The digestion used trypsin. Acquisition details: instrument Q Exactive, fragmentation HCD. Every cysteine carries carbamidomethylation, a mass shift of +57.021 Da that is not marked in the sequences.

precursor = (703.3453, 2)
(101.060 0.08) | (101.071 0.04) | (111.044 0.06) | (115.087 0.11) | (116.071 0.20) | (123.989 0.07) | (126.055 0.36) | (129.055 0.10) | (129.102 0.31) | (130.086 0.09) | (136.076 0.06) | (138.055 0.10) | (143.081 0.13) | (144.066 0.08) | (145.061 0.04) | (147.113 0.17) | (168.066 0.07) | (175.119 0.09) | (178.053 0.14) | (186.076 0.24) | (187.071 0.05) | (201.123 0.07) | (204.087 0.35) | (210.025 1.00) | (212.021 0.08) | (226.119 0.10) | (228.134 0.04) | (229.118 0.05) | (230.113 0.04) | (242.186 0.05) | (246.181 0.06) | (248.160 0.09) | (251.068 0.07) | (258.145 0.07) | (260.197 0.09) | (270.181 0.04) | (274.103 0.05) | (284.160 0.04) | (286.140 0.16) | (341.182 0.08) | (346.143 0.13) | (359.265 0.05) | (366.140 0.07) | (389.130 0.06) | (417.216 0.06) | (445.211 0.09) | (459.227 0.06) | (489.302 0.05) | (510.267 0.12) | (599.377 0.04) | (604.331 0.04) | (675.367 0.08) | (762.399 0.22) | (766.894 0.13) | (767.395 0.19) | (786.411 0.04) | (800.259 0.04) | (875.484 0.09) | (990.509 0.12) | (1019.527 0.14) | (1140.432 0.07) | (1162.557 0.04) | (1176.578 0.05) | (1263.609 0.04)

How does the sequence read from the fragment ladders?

The 2+ precursor at m/z 703.3453 corresponds to a neutral mass of 1404.676 Da.

y series | from C-terminus | start H2O + H+ (19.018):
y1 147.113: +128.095 = K
y2 248.160: +101.047 = T
y4 489.302: +241.142 = a gap that could be L/I + Q
y5 604.331: +115.029 = D
y6 675.367: +71.036 = A
y7 762.399: +87.032 = S
y8 875.484: +113.085 = L/I
y9 990.509: +115.025 = D
y? 1176.578: +186.069 = a gap that could be W, or A + D, or E + G
y? 1263.609: +87.031 = S
Gap between the last y ion and the whole peptide (MH+): 142.07 = tentatively A + A

b ions: N-terminus first, starting mass one proton (1.007):
b2 143.081: +142.074 = tentatively A + A
b3 230.113: +87.032 = S

These singly charged ions give only part of the sequence: <gap 142.074>S<gap 186.069>DLSAD<gap 241.142>TK. L = Leu or Ile.

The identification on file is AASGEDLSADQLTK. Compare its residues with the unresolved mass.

The gap of 142.074 is AA, calculated 142.074.
The gap of 186.069 is GE, calculated 186.064.
The gap of 241.142 is QL, calculated 241.143.
Whole peptide: calculated 1404.673 Da, measured 1404.676.

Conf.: 0.99
Fragment matches: 101.071 [immonium Q], 115.087 [a_2], 129.102 [y_1-H2O], 130.086 [y_1-NH3], 143.081 [b_2], 147.113 [y_1], 230.113 [b_3], 248.160 [y_2], 489.302 [y_4], 604.331 [y_5], 675.367 [y_6], 762.399 [y_7], 875.484 [y_8], 990.509 [y_9], 1176.578 [y_11], 1263.609 [y_12]